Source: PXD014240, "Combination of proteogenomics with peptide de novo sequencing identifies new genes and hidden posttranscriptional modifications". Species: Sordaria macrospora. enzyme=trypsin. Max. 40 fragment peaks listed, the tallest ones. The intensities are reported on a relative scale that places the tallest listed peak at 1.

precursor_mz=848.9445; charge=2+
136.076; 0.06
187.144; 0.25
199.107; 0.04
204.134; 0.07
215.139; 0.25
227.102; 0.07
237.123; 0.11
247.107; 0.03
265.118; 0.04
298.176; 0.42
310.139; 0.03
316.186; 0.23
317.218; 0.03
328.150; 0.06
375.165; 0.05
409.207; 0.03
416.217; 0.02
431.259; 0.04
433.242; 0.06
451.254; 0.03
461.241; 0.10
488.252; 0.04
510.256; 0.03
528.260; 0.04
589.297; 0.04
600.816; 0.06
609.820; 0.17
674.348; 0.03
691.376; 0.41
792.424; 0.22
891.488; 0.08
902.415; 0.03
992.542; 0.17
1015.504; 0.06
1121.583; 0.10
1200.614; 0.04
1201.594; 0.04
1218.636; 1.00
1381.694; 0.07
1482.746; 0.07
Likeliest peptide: TLTYPETVTPYNIGK - firm
Molecular formula: C78H121N17O25; Calculated monoisotopic mass: 1695.8720 Da; Precursor mass error: +1.5 ppm; Bond coverage: 11 of 14; Protein match: DNA-directed RNA polymerase subunit (SMACR_05005, A0A8S9A4X7); Residues: 387-401; Organism: Sordaria macrospora; Order taken from the database: T1-L2, P10-Y11, G14-K15
Peak annotations:
136.076; 0.06 <imm(Y)>
187.144; 0.25 <a2>
199.107; 0.04 <internal-TP>
204.134; 0.07 <y2>
215.139; 0.25 <b2>
227.102; 0.07 <internal-PE>
237.123; 0.11 <internal-TY-28>
247.107; 0.03 <internal-TY-18>
265.118; 0.04 <internal-TY>
298.176; 0.42 <b3-18>
310.139; 0.03 <internal-PET-18>
316.186; 0.23 <b3>
317.218; 0.03 <y3>
328.150; 0.06 <internal-PET>
375.165; 0.05 <internal-PYN>
409.207; 0.03 <?>
416.217; 0.02 <?>
431.259; 0.04 <y4>
433.242; 0.06 <?>
451.254; 0.03 <?>
461.241; 0.10 <b4-18>
488.252; 0.04 <internal-PYNI>
510.256; 0.03 <?>
528.260; 0.04 <?>
589.297; 0.04 <?>
600.816; 0.06 <y11-18^2>
609.820; 0.17 <y11^2>
674.348; 0.03 <y6-17>
691.376; 0.41 <y6>
792.424; 0.22 <y7>
891.488; 0.08 <y8>
902.415; 0.03 <?>
992.542; 0.17 <y9>
1015.504; 0.06 <?>
1121.583; 0.10 <y10>
1200.614; 0.04 <y11-18>
1201.594; 0.04 <?>
1218.636; 1.00 <y11>
1381.694; 0.07 <y12>
1482.746; 0.07 <y13>